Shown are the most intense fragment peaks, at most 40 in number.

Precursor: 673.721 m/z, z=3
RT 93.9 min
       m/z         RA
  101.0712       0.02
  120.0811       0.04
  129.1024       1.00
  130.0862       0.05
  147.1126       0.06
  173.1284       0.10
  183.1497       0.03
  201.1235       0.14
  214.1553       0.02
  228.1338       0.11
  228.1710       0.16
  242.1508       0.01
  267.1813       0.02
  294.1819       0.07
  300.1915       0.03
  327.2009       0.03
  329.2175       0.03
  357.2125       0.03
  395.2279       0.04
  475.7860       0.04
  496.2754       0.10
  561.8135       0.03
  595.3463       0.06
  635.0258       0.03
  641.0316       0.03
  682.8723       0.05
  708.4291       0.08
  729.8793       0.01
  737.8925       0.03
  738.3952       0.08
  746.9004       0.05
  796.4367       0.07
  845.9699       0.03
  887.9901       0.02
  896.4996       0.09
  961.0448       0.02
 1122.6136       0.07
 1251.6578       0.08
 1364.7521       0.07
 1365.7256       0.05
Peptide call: VKTVVQLEGDNKLVTTFK
Confidence: near certain, 99%
Not ruled out: -
PTMs: none
Elemental formula: C91H155N23O28
Calculated monoisotopic mass: 2018.1412 Da
Matched intensity: 93%
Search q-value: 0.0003
Precursor neutral mass: 2018.141 Da
Ion assignments:
y1	147.11
y2	294.18
y3	395.23
y4	496.28
y5	595.35
y6	708.43
y8²⁺	475.79
y10	1122.61
y10²⁺	561.81
y11	1251.66
y12	1364.75
y12²⁺	682.87
y13²⁺	746.90
y14²⁺	796.44
y15²⁺	845.97
y16²⁺	896.50
b2	228.17
b3	329.22
y1-H2O	129.10
y1-NH3	130.09
y13-H2O²⁺	737.89
y13-NH3²⁺	738.40
y16-NH3²⁺	887.99
int(TV-CO)	173.13
int(TV)	201.12
int(QL-CO)	214.16
int(VQ)	228.13
int(QL)	242.15
int(TVV)	300.19
int(VVQ)	327.20
imm. Q	101.07
imm. F	120.08

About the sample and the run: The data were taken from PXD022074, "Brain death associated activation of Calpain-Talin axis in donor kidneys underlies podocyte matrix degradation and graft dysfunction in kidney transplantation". The sample was prepared from Homo sapiens. Sample details: run type: fraction series; material: kidney cortex biopsy, pooled; fraction: gel slice 23. The peptides result from digestion with trypsin. Acquisition was done on Q Exactive HF.